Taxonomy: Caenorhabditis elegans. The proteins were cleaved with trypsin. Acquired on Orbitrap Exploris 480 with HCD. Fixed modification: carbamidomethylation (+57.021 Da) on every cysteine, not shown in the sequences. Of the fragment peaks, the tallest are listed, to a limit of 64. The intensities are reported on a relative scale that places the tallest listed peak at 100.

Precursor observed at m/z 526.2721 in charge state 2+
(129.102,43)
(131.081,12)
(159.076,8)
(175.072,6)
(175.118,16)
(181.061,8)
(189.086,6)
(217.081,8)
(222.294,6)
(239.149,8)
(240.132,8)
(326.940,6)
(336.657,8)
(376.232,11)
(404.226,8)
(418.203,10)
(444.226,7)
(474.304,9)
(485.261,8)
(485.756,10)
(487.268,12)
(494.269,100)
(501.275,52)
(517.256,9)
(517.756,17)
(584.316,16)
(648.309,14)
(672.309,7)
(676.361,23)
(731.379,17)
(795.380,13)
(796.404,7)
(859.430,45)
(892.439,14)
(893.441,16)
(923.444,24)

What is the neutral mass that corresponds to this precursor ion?
1050.530 Da, obtained as 2 × (m/z − 1.00728).

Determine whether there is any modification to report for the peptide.
Affirmative: oxidation on M5.

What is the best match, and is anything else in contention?
KGAFM(+15.99)PTAGR
Assignment confidence: secure

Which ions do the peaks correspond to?
y1 +R 175.118
y5 501.275
y7 +FM(+15.99) 795.380
y9 +GA 923.444
b4 404.226
b6 +M(+15.99)P 648.309
y6-CH4SO 584.316
y7-CH4SO 731.379
b3-H2O 239.149
b3-NH3 240.132
b5-CH4SO 487.268
a4 376.232
p-CH4SO^2 494.269
p-H2O^2 517.256
p-NH3^2 517.756

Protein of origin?
Methylcrotonoyl-CoA carboxylase subunit alpha, mitochondrial (mccc-1, O45430), residues 363 to 372.

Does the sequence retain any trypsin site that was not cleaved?
The chain stayed uncut after K1, which makes 1.

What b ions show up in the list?
b4 and b6.